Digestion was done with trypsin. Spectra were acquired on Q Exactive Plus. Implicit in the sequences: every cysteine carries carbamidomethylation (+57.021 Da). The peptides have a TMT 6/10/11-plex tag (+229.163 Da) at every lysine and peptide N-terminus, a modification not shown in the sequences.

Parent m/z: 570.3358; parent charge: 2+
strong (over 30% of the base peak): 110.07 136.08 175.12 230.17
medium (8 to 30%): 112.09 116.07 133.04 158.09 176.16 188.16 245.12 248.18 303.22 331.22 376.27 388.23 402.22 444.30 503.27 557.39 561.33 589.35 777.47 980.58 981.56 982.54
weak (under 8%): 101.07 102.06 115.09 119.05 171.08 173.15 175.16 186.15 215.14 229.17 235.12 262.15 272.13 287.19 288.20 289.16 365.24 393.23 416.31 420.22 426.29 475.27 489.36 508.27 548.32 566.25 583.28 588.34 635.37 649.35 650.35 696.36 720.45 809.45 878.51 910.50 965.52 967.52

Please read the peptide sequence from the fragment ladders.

The precursor, m/z 570.3358 with charge state 2+, has neutral mass 1138.657 Da.

y series from the C-terminal end, starting value H2O + H+ (19.018):
y1 175.12: +156.10 = R
y2 262.15: +87.03 = S
y4 420.22: +158.07 = a gap (could be A + S, or G + T, in either order)
y5 583.28: +163.06 = Y
y6 696.36: +113.08 = L/I
y7 809.45: +113.09 = L/I
From the last y ion to the whole peptide (MH+): 330.21 = T with the terminal +229.16

b series | from N-terminus | start H+ (1.007):
b1 331.22: +330.21 = T with the terminal +229.16
b2 444.30: +113.08 = L/I
b3 557.39: +113.09 = L/I
b4 720.45: +163.06 = Y
b6 878.51: +158.06 = a gap (could be A + S, or G + T, in either order)
Difference between MH+ less water and the last b ion: 243.14 = a gap (could be R + S, in either order)

The steps fix TLLY<158.06>SR, where a mass stands for residues that they leave open. I and L are not distinguished.

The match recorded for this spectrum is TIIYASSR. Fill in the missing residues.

AS weighs 158.069, for the gap of 158.06.
Whole peptide: calculated 1138.655 Da, measured 1138.657.

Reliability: confident, 99%
Fragment assignments: 175.12 y1, 262.15 y2, 420.22 y4, 583.28 y5, 696.36 y6, 809.45 y7, 331.22 b1, 444.30 b2, 557.39 b3, 720.45 b4, 878.51 b6, 158.09 y1-NH3, 245.12 y2-NH3, 566.25 y5-NH3, 426.29 b2-H2O, 303.22 a1, 416.31 a2, 561.33 precursor-H2O 2+, 112.09 R-NH3 immonium, 136.08 Y immonium, 230.17 intact tag